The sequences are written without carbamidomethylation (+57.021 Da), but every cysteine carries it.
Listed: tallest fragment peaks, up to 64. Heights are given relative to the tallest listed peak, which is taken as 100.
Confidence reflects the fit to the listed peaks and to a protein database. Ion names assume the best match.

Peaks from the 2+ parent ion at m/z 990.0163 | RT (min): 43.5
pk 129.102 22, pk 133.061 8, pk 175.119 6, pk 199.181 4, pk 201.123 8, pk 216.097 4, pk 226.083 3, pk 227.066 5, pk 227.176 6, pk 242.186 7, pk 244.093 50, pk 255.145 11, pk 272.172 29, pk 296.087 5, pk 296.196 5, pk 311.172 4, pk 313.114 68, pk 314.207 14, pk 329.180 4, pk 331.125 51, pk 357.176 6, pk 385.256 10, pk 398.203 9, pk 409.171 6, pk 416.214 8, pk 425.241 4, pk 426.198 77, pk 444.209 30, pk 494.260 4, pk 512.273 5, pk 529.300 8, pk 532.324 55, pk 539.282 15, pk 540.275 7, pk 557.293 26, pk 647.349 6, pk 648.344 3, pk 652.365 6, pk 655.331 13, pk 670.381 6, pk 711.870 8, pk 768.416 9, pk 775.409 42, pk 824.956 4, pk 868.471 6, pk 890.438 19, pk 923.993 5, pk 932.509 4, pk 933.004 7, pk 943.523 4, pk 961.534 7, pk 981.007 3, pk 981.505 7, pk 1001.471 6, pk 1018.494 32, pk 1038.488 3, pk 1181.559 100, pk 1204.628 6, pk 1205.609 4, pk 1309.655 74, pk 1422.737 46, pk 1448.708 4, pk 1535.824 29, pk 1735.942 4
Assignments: 175.119 (y1); 272.172 (y2); 385.256 (y3); 532.324 (y4); 647.349 (y5); 775.409 (y6); 890.438 (y7); 1018.494 (y8); 1181.559 (y9); 1309.655 (y10); 655.331 (y10++); 1422.737 (y11); 711.870 (y11++); 1535.824 (y12); 768.416 (y12++); 824.956 (y13++); 1735.942 (y14); 868.471 (y14++); 932.509 (y15++); 244.093 (b2); 331.125 (b3); 444.209 (b4); 557.293 (b5); 670.381 (b6); 961.534 (b8); 1204.628 (b10); 255.145 (y2-NH3); 1001.471 (y8-NH3); 923.993 (y15-NH3++); 226.083 (b2-H2O); 227.066 (b2-NH3); 313.114 (b3-H2O); 426.198 (b4-H2O); 539.282 (b5-H2O); 652.365 (b6-H2O); 943.523 (b8-H2O); 216.097 (a2); 416.214 (a4); 529.300 (a5); 981.007 (p-H2O++); 981.505 (p-NH3++); 199.181 (internal-IL-CO); 201.123 (internal-SI); 227.176 (internal-IL); 242.186 (internal-LK); 296.196 (internal-SIL-H2O); 311.172 (internal-QSI-H2O); 314.207 (internal-SIL); 329.180 (internal-QSI); 933.004 (y15++ M+1)
Plausible peptides:
1. DQSILLKYQDQDFLPR (very strong)
Mass error: +1.0 ppm | Share of listed intensity explained: 92% | Residues the ladder does not order: none

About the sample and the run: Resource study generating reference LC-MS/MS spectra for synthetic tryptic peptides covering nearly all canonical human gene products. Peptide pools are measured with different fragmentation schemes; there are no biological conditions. Recorded for this sample: run type: standard. Fragmentation = HCD. Origin: chemical peptide synthesis.